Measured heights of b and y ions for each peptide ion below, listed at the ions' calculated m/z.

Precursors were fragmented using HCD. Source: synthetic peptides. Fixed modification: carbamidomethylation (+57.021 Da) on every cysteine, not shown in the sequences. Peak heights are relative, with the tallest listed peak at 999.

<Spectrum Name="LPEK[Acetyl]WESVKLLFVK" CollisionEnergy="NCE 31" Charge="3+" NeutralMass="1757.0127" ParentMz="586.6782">
<mz>147.113 211.144 246.181 393.250 467.310 570.308 619.418 624.871 626.850 709.924 747.513 774.445 822.972 912.446 1248.735</mz>
<y>378 54 108 54 81 81 216 81 54 351 189 432 999 81 189</y>
<annotation>"y_1" "b_2" "y_2" "y_3" "y_8 2+" "b_9 2+" "y_5" "y_10 2+" "b_10 2+" "y_11 2+" "y_6" "y_12 2+" "y_13 2+" "b_7" "y_10"</annotation>
</Spectrum>

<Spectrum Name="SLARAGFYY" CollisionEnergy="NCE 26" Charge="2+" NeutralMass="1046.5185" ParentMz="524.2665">
<mz>182.081 201.123 272.160 345.145 352.198 428.262 433.730 499.299 556.320 703.389 776.373 847.410 866.452</mz>
<y>589 110 10 220 30 40 30 20 60 689 50 480 999</y>
<annotation>"y_1" "b_2" "b_3" "y_2" "b_7 2+" "b_4" "b_8 2+" "b_5" "b_6" "b_7" "y_6" "y_7" "b_8"</annotation>
</Spectrum>

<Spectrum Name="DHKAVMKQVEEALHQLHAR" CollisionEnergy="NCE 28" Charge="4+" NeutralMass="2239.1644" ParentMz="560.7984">
<mz>175.119 253.093 381.212 383.215 405.718 452.225 469.747 473.272 496.299 519.282 520.286 537.794 539.612 551.294 582.298 596.989 602.315 620.668 624.358 651.849 663.367 682.334 715.879 740.385 761.417 779.926</mz>
<y>200 699 200 200 300 100 300 100 300 200 100 200 200 200 200 100 599 699 400 899 999 200 500 100 100 100</y>
<annotation>"y_1" "b_2" "y_6 2+" "y_3" "b_7 2+" "b_4" "b_8 2+" "y_8 2+" "y_4" "b_9 2+" "y_13 3+" "y_9 2+" "b_14 3+" "b_5" "b_15 3+" "y_15 3+" "y_10 2+" "y_16 3+" "y_5" "y_11 2+" "y_17 3+" "b_6" "y_12 2+" "b_13 2+" "y_6" "y_13 2+"</annotation>
</Spectrum>

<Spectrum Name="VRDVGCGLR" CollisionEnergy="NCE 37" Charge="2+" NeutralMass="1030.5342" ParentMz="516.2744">
<mz>175.119 256.177 288.203 345.224 371.204 372.677 466.740 470.272 505.255 527.294 562.277 661.345 687.324 744.346 776.372 857.430</mz>
<y>749 160 80 80 300 30 170 60 80 120 519 639 110 659 999 210</y>
<annotation>"y_1" "b_2" "y_2" "y_3" "b_3" "b_7 2+" "y_8 2+" "b_4" "y_4" "b_5" "y_5" "y_6" "b_6" "b_7" "y_7" "b_8"</annotation>
</Spectrum>

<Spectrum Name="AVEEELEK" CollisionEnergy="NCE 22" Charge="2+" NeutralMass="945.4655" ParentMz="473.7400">
<mz>147.113 171.113 276.155 300.155 388.687 389.239 438.221 518.282 647.325 776.367 875.436</mz>
<y>50 759 50 50 50 30 130 40 140 999 30</y>
<annotation>"y_1" "b_2" "y_2" "b_3" "y_6 2+" "y_3" "y_7 2+" "y_4" "y_5" "y_6" "y_7"</annotation>
</Spectrum>

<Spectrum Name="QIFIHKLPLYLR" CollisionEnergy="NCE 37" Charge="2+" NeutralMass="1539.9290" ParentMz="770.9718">
<mz>175.119 242.150 288.203 389.218 451.266 502.302 520.324 661.403 774.487 902.582 1039.641 1152.725 1299.794</mz>
<y>539 569 70 330 50 50 180 969 859 899 999 250 310</y>
<annotation>"y_1" "b_2" "y_2" "b_3" "y_3" "b_4" "y_8 2+" "y_5" "y_6" "y_7" "y_8" "y_9" "y_10"</annotation>
</Spectrum>

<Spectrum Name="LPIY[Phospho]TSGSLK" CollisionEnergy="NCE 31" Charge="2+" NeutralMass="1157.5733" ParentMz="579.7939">
<mz>147.113 211.144 260.197 474.726 491.282 523.252 567.258 592.330 835.360 899.391 948.444 1045.497</mz>
<y>40 70 10 30 10 999 10 40 130 10 130 60</y>
<annotation>"y_1" "b_2" "y_2" "y_8 2+" "y_5" "y_9 2+" "b_4" "y_6" "y_7" "b_8" "y_8" "y_9"</annotation>
</Spectrum>

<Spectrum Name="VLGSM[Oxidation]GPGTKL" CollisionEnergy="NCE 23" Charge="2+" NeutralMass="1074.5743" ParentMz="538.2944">
<mz>132.102 213.160 260.197 270.181 357.213 361.245 432.218 472.747 488.760 504.249 515.319 561.270 572.340 715.344 719.376 806.408 816.392 863.429 976.513</mz>
<y>10 679 80 70 20 10 160 50 390 40 50 20 90 10 40 50 50 999 70</y>
<annotation>"y_1" "b_2" "y_2" "b_3" "b_4" "y_3" "y_9 2+" "b_10 2+" "y_10 2+" "b_5" "y_5" "b_6" "y_6" "b_8" "y_7" "y_8" "b_9" "y_9" "y_10"</annotation>
</Spectrum>

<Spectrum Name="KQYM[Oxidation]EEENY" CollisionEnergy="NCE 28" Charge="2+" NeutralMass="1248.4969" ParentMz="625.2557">
<mz>182.081 257.161 284.133 296.124 348.655 413.176 420.224 425.167 477.697 534.719 554.209 567.260 683.252 696.302 825.345 830.287 954.387 993.351 1068.430</mz>
<y>999 120 10 539 50 170 260 50 160 70 20 290 20 350 559 20 679 20 549</y>
<annotation>"y_1" "b_2" "b_4 2+" "y_2" "b_5 2+" "b_6 2+" "b_3" "y_3" "b_7 2+" "b_8 2+" "y_4" "b_4" "y_5" "b_5" "b_6" "y_6" "b_7" "y_7" "b_8"</annotation>
</Spectrum>

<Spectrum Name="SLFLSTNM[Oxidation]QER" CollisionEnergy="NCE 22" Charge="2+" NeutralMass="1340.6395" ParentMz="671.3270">
<mz>175.119 201.123 304.162 348.192 432.220 441.193 461.276 497.735 548.308 571.269 579.255 627.811 649.356 693.298 794.346 881.378 910.434 994.462 1038.492 1141.531 1167.535</mz>
<y>60 230 40 709 70 60 230 140 70 799 60 20 20 160 280 999 10 400 10 200 20</y>
<annotation>"y_1" "b_2" "y_2" "b_3" "y_3" "y_7 2+" "b_4" "y_8 2+" "b_5" "y_9 2+" "y_4" "y_10 2+" "b_6" "y_5" "y_6" "y_7" "b_8" "y_8" "b_9" "y_9" "b_10"</annotation>
</Spectrum>

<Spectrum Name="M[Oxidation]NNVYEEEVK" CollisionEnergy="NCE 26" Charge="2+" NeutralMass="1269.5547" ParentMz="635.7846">
<mz>147.113 246.181 262.086 375.224 376.129 475.197 504.266 633.309 638.260 767.303 796.372 895.441 1009.484 1025.388 1123.527</mz>
<y>130 160 320 90 220 320 160 250 40 20 999 380 300 40 80</y>
<annotation>"y_1" "y_2" "b_2" "y_3" "b_3" "b_4" "y_4" "y_5" "b_5" "b_6" "y_6" "y_7" "y_8" "b_8" "y_9"</annotation>
</Spectrum>

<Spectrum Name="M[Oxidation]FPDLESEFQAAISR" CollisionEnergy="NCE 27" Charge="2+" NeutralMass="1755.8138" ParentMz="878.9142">
<mz>175.119 262.151 295.111 375.235 392.164 446.272 507.191 517.309 620.275 645.368 731.862 749.317 792.436 805.396 921.479 1008.511 1137.553 1250.638 1365.664 1462.717</mz>
<y>40 120 270 70 30 90 40 120 40 70 999 70 150 60 90 360 320 160 90 749</y>
<annotation>"y_1" "y_2" "b_2" "y_3" "b_3" "y_4" "b_4" "y_5" "b_5" "y_6" "y_13 2+" "b_6" "y_7" "y_14 2+" "y_8" "y_9" "y_10" "y_11" "y_12" "y_13"</annotation>
</Spectrum>